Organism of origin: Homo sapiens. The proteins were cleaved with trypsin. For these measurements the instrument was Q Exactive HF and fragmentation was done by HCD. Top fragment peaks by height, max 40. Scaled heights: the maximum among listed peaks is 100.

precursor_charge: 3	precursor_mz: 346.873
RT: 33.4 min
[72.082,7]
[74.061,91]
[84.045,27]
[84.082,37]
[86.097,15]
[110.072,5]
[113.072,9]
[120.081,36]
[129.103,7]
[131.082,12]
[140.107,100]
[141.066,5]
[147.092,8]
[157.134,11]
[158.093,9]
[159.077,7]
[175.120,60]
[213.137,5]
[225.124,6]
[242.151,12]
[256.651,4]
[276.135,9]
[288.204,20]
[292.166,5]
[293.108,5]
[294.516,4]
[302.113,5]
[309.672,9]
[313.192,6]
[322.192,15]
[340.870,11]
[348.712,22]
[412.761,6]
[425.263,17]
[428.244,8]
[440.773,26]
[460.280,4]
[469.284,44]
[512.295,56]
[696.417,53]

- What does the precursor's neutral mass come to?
  Subtract 1.00728 from the m/z and multiply the result by 3: 1037.597 Da.

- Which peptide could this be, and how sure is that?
  TGK(+56.03)K(+56.03)SHLR [fairly high, 90%]

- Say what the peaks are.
  74.061 → a1
86.097 → imm L/I
110.072 → imm H
131.082 → a2
141.066 → b2-H2O
158.093 → y1-NH3
159.077 → b2
175.120 → y1
213.137 → y3²⁺
242.151 → int. GK(+56.03)
256.651 → y4²⁺
288.204 → y2
313.192 → y7³⁺
340.870 → prec-H2O³⁺
348.712 → y5²⁺
425.263 → y3
440.773 → y6²⁺
460.280 → y7-H2O²⁺
469.284 → y7²⁺
512.295 → y4
696.417 → y5